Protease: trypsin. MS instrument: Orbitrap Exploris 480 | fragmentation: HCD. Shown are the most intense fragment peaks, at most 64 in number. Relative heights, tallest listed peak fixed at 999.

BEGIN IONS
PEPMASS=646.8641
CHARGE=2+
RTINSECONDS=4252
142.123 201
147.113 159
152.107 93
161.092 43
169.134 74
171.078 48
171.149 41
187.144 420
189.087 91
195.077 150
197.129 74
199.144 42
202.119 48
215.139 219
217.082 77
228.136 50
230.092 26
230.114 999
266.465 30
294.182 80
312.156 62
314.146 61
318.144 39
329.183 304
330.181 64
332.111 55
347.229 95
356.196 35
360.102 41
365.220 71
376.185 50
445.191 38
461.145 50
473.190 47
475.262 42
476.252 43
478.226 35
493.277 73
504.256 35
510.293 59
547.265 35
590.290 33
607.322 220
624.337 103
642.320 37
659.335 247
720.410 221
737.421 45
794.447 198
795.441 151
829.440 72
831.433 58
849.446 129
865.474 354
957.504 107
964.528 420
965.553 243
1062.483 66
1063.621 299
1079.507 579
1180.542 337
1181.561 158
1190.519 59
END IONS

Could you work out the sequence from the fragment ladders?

The precursor at m/z 646.8641 with charge 2+ has a neutral mass of 1291.714 Da.

y ions: C-terminus first, starting mass water plus a proton (19.018):
y1 147.113: +128.095 = K
y3 347.229: +200.116 = possibly L/I + S, or T + V
y4 510.293: +163.064 = Y
y5 624.337: +114.044 = N
y6 737.421: +113.084 = L/I
y7 794.447: +57.026 = G
y8 865.474: +71.027 = A
y10 1063.621: +198.147 = perhaps V + V
Delta mass, final y ion to intact peptide (MH+): 229.10 = possibly Q + T

The b-ion series, read from the N-terminus, with a start of 1.007 (one proton):
b2 230.114: +229.107 = possibly Q + T
b3 329.183: +99.069 = V

Across the two ladders, b 329.183 to the complement of y 865.474: 99.07 = V

From these steps alone: [229.107 Da]VVAGLNY[200.116 Da]K. Each L may be isoleucine.

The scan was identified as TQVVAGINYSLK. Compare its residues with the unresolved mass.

229.107 = TQ (calculated 229.106)
200.116 = SL (calculated 200.116)
The whole peptide comes to 1291.714 Da, against 1291.714 measured.

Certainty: 0.99
Peaks accounted for:
| m/z | ion |
|---|---|
| 147.113 | y1 |
| 347.229 | y3 |
| 510.293 | y4 |
| 624.337 | y5 |
| 737.421 | y6 |
| 794.447 | y7 |
| 865.474 | y8 |
| 1063.621 | y10 |
| 230.114 | b2 |
| 329.183 | b3 |
| 312.156 | b3-NH3 |
| 202.119 | a2 |
| 228.136 | internal-VAG |
| 356.196 | internal-AGIN |